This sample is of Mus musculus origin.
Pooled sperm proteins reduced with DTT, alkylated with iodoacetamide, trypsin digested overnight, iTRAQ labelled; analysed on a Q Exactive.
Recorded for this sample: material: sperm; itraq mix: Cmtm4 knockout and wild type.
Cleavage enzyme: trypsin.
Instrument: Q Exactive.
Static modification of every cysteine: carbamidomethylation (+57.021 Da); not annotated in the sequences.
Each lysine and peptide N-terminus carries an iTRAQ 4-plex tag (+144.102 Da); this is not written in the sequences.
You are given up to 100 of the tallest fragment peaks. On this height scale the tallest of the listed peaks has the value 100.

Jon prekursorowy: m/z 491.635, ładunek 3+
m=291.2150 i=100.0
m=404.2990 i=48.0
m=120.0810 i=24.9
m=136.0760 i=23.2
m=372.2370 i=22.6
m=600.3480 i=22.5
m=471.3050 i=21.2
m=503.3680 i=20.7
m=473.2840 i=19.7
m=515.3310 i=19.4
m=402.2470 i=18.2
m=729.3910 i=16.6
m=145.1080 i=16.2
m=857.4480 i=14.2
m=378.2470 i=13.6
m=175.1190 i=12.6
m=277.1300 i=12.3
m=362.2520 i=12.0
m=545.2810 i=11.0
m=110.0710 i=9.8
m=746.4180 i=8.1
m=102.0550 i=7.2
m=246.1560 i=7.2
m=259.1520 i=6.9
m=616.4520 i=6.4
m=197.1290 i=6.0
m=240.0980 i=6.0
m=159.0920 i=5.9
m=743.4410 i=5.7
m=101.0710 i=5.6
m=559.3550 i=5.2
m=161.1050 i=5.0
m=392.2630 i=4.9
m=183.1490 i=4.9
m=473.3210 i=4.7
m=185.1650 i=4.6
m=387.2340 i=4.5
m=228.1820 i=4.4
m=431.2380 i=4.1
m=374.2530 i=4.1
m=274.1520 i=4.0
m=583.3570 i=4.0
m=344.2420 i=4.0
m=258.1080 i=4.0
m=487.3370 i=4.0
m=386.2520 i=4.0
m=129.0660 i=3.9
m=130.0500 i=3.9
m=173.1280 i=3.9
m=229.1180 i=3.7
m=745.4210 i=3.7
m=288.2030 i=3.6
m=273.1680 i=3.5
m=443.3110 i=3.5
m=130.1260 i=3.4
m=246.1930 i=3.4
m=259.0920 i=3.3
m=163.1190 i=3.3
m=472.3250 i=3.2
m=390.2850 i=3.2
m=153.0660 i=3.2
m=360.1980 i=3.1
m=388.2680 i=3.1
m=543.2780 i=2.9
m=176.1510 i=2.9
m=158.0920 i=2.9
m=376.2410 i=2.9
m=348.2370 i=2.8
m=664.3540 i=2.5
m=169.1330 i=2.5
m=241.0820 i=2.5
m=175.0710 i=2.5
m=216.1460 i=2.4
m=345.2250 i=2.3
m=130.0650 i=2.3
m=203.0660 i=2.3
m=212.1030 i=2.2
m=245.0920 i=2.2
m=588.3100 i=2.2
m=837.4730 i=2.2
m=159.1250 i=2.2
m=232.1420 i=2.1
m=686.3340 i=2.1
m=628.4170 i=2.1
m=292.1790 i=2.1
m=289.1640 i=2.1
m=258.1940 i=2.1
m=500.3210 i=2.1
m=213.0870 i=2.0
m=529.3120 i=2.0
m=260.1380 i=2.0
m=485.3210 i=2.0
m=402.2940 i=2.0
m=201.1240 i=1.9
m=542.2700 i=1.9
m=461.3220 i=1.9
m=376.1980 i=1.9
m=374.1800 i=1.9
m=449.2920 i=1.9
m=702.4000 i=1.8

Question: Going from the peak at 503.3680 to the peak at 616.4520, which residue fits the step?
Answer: The difference is 113.0840, which corresponds to leucine or isoleucine (L/I), residue mass 113.0841.

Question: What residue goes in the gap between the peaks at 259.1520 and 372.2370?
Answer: The gap amounts to 113.0850; the matching residue is leucine or isoleucine (L/I) at residue mass 113.0841.

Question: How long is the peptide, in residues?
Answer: 10 residues in total.

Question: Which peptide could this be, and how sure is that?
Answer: NIVEEQLVLK
Certainty: 0.99

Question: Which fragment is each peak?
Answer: immonium Q at 101.0710 | immonium E at 102.0550 | cleaved tag at 145.1080 | b1+ at 259.1520 | y1+ at 291.2150 | a2+ at 344.2420 | b2+ at 372.2370 | y2+ at 404.2990 | a3+ at 443.3110 | b3+ at 471.3050 | y3+ at 503.3680 | b4+ at 600.3480 | y4+ at 616.4520 | b5+ at 729.3910 | b6+ at 857.4480